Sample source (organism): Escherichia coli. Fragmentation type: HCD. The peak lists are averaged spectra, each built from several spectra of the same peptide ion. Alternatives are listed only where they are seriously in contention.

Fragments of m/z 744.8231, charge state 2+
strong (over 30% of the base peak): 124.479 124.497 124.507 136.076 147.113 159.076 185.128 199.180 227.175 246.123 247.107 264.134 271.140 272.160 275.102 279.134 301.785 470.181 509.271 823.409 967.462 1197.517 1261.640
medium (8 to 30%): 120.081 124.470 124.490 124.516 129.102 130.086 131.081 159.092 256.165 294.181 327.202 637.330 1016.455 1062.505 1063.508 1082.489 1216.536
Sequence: QYDDGSWQNTFK
Probability: 0.99
Chemical formula: C66H89N17O23
Share of listed intensity explained: 34%
Bond coverage: 8 of 11
Protein: Uncharacterized protein YfhG (yfhG, P0AD44)
Order not shown by the fragments: Q1-Y2, G5-S6, N9-T10
Ion assignments: 264.134 a2; 136.076 imm(Y); 147.113 y1; 509.271 y4; 967.462 y8; 1197.517 y10; 823.409 y6; 275.102 b2-NH3; 294.181 y2; 637.330 y5; 129.102 y1-H2O; 159.092 imm(W); 130.086 y1-NH3; 120.081 imm(F); 1082.489 y9